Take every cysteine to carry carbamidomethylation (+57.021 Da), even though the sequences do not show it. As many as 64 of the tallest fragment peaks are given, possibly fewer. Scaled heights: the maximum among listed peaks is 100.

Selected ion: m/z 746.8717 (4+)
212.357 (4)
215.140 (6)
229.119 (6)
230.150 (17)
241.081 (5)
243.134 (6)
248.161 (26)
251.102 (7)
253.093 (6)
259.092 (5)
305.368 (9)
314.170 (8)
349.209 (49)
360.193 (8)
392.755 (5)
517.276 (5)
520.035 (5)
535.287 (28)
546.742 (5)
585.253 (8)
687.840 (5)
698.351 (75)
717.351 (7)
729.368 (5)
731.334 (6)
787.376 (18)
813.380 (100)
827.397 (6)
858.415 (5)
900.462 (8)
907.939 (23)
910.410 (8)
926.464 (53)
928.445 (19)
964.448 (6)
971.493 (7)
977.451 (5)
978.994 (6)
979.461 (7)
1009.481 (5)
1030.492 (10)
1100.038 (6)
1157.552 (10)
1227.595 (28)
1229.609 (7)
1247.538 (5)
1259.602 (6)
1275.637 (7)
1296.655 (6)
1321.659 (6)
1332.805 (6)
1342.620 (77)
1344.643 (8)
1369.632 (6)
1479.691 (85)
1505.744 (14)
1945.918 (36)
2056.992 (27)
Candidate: ALEETKDLEYTIVHN(deam)GMLLDYWTTK
Probability: 98%
Monoisotopic mass: 2983.4525 Da; Precursor error: +1.7 ppm; Backbone bonds with an ion: 14 of 24; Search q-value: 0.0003; From protein: NmrA-like domain-containing protein (BJF96_g10301, A0AA44W7I1); Location: 128-152
Ions assigned:
  215.140 int TI
  229.119 int DL
  230.150 y2-H2O
  241.081 int EE-H2O
  243.134 int LE
  248.161 y2
  253.093 int HN(deam)
  259.092 int EE
  314.170 b3
  349.209 y3
  517.276 y4-H2O
  535.287 y4
  698.351 y5
  731.334 y12-H2O²⁺
  787.376 b7
  813.380 y6
  900.462 b8
  907.939 b16²⁺
  926.464 y7
  964.448 b17-H2O²⁺
  1227.595 y10
  1342.620 y11
  1479.691 y12
  1505.744 b13
  1945.918 b17

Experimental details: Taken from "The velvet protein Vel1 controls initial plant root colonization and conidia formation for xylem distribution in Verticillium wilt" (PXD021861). Organism of origin: Verticillium dahliae JR2. Experimental condition: strain: JR2; material: mycelium; medium: potato dextrose medium; time: 72 h growth; extract: GFP-Trap affinity pull-down. Digest: trypsin. What were the spectra measured on? Q Exactive HF. Multiply charged fragments may be listed at their singly charged m/z, since the data were charge-deconvoluted.